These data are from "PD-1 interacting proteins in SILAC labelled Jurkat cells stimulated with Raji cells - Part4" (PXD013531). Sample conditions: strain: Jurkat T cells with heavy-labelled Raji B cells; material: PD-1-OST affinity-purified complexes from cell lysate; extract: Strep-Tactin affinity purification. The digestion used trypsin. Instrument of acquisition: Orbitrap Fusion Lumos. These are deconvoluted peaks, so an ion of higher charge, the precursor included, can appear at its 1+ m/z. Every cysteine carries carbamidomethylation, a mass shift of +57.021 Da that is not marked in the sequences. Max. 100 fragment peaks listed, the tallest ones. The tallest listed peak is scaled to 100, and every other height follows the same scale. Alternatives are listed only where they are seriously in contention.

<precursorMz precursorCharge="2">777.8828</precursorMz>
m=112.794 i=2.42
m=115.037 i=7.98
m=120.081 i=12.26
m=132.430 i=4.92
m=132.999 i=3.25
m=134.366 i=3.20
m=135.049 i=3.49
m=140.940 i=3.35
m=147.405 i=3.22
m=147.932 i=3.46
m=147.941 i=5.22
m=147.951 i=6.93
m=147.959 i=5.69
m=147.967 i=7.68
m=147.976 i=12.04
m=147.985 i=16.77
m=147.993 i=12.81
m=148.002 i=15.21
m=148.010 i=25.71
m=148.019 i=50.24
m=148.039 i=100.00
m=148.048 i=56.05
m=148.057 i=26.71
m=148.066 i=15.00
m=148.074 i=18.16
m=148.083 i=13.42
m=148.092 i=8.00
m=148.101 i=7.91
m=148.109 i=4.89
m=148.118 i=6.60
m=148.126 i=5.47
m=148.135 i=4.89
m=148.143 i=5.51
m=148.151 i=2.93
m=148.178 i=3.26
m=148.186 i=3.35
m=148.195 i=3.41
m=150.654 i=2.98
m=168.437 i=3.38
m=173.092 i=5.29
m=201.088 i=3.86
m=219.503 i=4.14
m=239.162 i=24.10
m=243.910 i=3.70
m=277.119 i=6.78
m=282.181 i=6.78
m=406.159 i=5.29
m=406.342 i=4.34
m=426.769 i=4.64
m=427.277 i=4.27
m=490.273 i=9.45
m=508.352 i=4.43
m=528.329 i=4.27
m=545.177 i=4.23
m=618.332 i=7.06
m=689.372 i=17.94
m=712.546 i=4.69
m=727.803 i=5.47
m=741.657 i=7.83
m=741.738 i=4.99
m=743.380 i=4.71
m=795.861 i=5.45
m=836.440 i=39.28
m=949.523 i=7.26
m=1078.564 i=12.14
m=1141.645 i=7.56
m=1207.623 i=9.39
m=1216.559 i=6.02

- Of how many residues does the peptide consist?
  Number of residues: 13.

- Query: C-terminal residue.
  Residue: lysine (K).

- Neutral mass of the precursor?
  Subtract 1.00728 from the m/z and multiply the result by 2: 1553.751 Da.

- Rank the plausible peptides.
  EAFEELFAQTFSK[Label:13C(6)15N(2)]
Certainty: very strong

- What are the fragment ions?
  y4 = 490.27, y5 = 618.33, y6 = 689.37, y7 = 836.44, y8 = 949.52, y9 = 1078.56, y10 = 1207.62, b2 = 201.09, a2 = 173.09, imm F = 120.08

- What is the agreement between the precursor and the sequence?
  theoretical_mz=777.8819; error=+1.1 ppm.

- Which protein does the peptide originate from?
  Midasin (MDN1, Q9NU22), residues 730 to 742.

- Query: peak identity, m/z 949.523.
  It is y8 at m/z 949.523: the last 8 residues (LFAQTFSK), charge 1+.

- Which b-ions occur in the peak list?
  b2.